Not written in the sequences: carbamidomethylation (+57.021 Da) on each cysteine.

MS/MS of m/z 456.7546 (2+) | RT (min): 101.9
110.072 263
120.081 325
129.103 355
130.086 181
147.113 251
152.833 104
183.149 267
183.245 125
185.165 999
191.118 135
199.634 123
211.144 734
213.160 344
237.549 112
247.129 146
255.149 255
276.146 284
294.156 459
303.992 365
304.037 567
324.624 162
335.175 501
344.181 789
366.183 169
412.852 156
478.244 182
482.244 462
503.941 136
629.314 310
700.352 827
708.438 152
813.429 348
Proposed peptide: VLAFFGMK
Confidence: 99%
Monoisotopic mass: 911.4939 Da
Matched intensity: 48%
Backbone bonds with an ion: 6 of 7
Organism: Helicobacter cinaedi
Stretches of unproven order: G6-M7
Identified fragments: 185.165 (a2) | 700.352 (y6) | 335.175 (y3) | 482.244 (y4) | 129.103 (y1-H2O) | 813.429 (y7) | 213.160 (b2) | 120.081 (F immonium) | 629.314 (y5) | 147.113 (y1) | 130.086 (y1-NH3) | 366.183 (internal AFF)

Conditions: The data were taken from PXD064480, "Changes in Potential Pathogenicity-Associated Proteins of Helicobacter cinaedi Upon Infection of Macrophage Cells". The sample is from Helicobacter cinaedi CCUG 18818 = ATCC BAA-847. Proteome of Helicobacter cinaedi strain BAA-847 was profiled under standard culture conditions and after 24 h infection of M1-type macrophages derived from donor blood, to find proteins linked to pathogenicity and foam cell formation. Recorded for this sample: strain: ATCC BAA-847. The proteins had been digested by trypsin. The peptides were measured on Q Exactive HF.